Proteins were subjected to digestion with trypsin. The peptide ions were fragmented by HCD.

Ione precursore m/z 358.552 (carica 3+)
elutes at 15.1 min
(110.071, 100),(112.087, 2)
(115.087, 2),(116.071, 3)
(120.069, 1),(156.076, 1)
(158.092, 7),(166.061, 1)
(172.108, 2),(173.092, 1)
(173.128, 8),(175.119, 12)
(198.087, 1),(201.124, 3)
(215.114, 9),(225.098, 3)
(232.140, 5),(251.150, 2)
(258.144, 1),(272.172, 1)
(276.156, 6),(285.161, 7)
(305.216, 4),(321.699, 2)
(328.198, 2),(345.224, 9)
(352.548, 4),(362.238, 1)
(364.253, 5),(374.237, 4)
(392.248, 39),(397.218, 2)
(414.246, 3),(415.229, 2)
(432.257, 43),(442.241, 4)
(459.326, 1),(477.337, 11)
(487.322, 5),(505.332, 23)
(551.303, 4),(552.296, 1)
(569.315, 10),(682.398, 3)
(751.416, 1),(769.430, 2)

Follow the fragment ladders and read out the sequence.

With a charge of 3+, the precursor at m/z 358.552 amounts to 1072.634 Da as a neutral molecule.

Starting from water plus a proton (19.018), the y series reads from the C-terminus:
y1 175.119: +156.101 = R
y2 232.140: +57.021 = G
y3 345.224: +113.084 = L/I
y4 432.257: +87.033 = S
y5 569.315: +137.058 = H
y6 682.398: +113.083 = L/I
Beyond the last y ion, up to the whole peptide (MH+): 391.24 = S with the terminal +304.21

b-ion ladder, read starting at the N-terminus, from a single proton (1.007):
b1 392.248: +391.241 = S with the terminal +304.21
b2 505.332: +113.084 = L/I

It matches [TMTpro]-SLHSLGR, which is 1072.631 Da by calculation. The steps do not tell L from I, so the letters chosen there are not shown by the ladders.

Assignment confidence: very strong, 99%
Assigned peaks: 110.071 [imm. H], 112.087 [imm. R-NH3], 158.092 [y(1)-NH3], 173.128 [int SL-CO], 175.119 [y(1)], 201.124 [int SL], 215.114 [y(2)-NH3], 225.098 [int HS], 232.140 [y(2)], 251.150 [int LH], 258.144 [int SLG], 276.156 [y(5)-H2O 2+], 285.161 [y(5) 2+], 305.216 [whole tag], 321.699 [b(3) 2+], 328.198 [y(3)-NH3], 345.224 [y(3)], 352.548 [prec-H2O 3+], 364.253 [a(1)], 392.248 [b(1)], 414.246 [y(4)-H2O], 415.229 [y(4)-NH3], 432.257 [y(4)], 477.337 [a(2)], 487.322 [b(2)-H2O], 505.332 [b(2)], 551.303 [y(5)-H2O], 569.315 [y(5)], 682.398 [y(6)]